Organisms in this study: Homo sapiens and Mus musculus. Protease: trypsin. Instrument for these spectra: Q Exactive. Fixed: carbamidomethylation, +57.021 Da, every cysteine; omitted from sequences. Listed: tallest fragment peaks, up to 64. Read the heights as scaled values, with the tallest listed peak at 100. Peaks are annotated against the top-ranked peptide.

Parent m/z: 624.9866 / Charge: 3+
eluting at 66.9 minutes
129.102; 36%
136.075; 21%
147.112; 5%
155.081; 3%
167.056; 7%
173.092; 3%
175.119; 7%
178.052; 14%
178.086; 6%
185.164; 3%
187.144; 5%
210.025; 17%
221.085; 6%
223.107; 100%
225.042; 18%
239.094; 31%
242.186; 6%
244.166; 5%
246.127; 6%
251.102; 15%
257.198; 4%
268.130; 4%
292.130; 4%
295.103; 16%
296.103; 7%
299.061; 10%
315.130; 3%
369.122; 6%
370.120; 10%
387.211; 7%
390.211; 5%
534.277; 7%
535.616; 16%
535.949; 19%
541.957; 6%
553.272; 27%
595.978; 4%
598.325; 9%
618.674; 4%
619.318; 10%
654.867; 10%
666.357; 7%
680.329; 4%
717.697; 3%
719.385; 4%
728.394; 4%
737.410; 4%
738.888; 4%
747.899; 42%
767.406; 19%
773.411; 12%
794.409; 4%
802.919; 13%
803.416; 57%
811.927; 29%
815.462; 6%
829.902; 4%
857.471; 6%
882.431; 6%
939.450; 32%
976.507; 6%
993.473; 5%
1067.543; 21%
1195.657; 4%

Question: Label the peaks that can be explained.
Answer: 175.119 [y_1 +R], 390.211 [y_3 +NT], 553.272 [y_4 +Y], 666.357 [y_5 +I], 767.406 [y_6 +T], 882.431 [y_7 +D], 939.450 [y_8 +G], 1067.543 [y_9 +K], 534.277 [y_9++], 598.325 [y_10++ +K], 654.867 [y_11++ +L], 719.385 [y_12++ +E], 747.899 [y_13++ +G], 811.927 [y_14++ +Q], 595.978 [y_15+++ +Y], 251.102 [b_2 +SY], 738.888 [y_13-H2O++], 802.919 [y_14-H2O++], 803.416 [y_14-NH3++], 223.107 [a_2], 242.186 [int LK], 257.198 [int KK], 292.130 [int YQ], 315.130 [int QGE], 136.075 [Imm-Y]

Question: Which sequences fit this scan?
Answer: {"SYQGELKKGDTIYNTR": 0.99}